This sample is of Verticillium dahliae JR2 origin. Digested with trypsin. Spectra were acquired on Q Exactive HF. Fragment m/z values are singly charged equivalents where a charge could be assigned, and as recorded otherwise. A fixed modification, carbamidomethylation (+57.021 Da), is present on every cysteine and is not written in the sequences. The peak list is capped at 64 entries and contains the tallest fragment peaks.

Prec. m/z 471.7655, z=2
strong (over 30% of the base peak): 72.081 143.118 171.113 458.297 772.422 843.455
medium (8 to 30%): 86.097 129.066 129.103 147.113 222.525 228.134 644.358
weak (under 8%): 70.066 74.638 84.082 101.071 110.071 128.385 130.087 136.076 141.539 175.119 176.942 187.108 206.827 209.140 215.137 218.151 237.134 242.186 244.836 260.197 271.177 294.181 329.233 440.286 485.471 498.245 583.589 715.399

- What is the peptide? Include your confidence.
  VAGAGEPTLK
Confidence in the match: 0.99
Other contenders: none found

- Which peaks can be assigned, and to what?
  Imm-V (72.08), a2 (143.12), y8 (772.42), b2 (171.11), y4 (458.30), y9 (843.46), y6 (644.36), b3 (228.13), Imm-L/I (86.10), y1-H2O (129.10), y1 (147.11), AG internal (129.07), y4-H2O (440.29), y7 (715.40), y2 (260.20), Imm-K-NH3 (84.08), Imm-P (70.07), AG-CO internal (101.07), y1-NH3 (130.09), y2-H2O (242.19), TL internal (215.14)

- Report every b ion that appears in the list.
  b2 and b3.

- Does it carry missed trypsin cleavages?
  The peptide contains none.

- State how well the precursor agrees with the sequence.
  theoretical_mz=471.7664; error=-1.9 ppm.

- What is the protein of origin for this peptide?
  homogentisate 1,2-dioxygenase (BJF96_g32, A0AA44WT25), residues 128 to 137 (not unique: other genes encoding it, 1).